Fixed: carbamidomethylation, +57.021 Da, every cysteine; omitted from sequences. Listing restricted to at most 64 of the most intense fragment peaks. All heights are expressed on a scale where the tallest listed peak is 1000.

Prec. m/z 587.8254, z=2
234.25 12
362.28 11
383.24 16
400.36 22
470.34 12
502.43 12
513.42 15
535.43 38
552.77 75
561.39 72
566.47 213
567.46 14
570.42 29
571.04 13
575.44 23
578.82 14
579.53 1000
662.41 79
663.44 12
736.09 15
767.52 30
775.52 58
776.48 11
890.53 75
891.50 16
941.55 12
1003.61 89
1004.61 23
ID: [+43.0058]-KLDLSNVQSK - probable, 90%
Molecular formula: C49H87N15O18
Theoretical neutral mass: 1173.6354 Da
Precursor mass error: +0.8 ppm
Intensity explained: 24%
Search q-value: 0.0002
Observed mass: 1173.636 Da
Order taken from the database: N6-V7, S9-K10
Assignments: 234.25 is y2, 362.28 is y3, 575.44 is y5, 662.41 is y6, 775.52 is y7, 890.53 is y8, 1003.61 is y9, 400.36 is b3, 513.42 is b4, 941.55 is b8, 383.24 is b3-NH3, 663.44 is y6 isotope, 776.48 is y7 isotope, 891.50 is y8 isotope, 1004.61 is y9 isotope

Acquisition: Organism: Mus musculus. Protease: trypsin. MS/MS on Orbitrap Fusion ETD, fragmentation by CID. Fragments were measured at unit resolution, so match them within 0.5 m/z.